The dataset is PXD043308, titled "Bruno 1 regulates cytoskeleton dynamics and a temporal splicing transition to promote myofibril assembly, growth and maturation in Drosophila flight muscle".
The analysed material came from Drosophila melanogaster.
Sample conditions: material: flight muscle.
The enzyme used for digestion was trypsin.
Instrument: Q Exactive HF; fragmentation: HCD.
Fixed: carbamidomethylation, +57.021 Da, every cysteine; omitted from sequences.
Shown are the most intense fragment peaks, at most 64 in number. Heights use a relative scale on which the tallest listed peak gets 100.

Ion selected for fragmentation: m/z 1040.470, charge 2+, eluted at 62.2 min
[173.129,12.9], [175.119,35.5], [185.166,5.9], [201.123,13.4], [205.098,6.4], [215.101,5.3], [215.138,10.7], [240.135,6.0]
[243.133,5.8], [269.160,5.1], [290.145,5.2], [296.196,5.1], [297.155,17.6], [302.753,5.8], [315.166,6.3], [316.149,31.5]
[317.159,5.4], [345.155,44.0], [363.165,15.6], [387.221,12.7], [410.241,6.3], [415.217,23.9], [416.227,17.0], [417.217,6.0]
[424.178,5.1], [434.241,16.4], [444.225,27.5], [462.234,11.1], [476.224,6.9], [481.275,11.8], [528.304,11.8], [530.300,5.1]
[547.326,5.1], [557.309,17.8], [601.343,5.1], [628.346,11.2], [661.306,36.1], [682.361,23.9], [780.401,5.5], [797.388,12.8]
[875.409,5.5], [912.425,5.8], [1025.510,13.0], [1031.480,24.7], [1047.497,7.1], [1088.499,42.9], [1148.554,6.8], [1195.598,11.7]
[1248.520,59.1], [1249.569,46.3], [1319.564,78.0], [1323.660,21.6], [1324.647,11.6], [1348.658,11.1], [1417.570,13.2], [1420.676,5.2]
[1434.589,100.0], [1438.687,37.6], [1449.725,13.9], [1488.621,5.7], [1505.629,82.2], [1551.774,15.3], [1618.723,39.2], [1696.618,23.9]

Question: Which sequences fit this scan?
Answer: FGGTVLAN(deam)ACGPCIGQWDR
Estimated confidence: 0.99
Other contenders: none found

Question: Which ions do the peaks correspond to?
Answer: 173.129 TV-CO internal | 175.119 y1 | 201.123 TV internal | 205.098 b2 | 290.145 y2 | 315.166 GGTV internal | 345.155 b4-H2O | 363.165 b4 | 434.241 a5 | 444.225 b5-H2O | 462.234 b5 | 476.224 y3 | 557.309 b6-H2O | 628.346 b7-H2O | 661.306 y5 | 1031.480 y8 | 1088.499 y9 | 1248.520 y10 | 1319.564 y11 | 1417.570 y12-NH3 | 1434.589 y12 | 1488.621 y13-NH3 | 1505.629 y13 | 1618.723 y14

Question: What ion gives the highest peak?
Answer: m/z 1434.589 = y12; the last 12 residues (NACGPCIGQWDR), charge 1+.

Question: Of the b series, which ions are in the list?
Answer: b2, b4 and b5.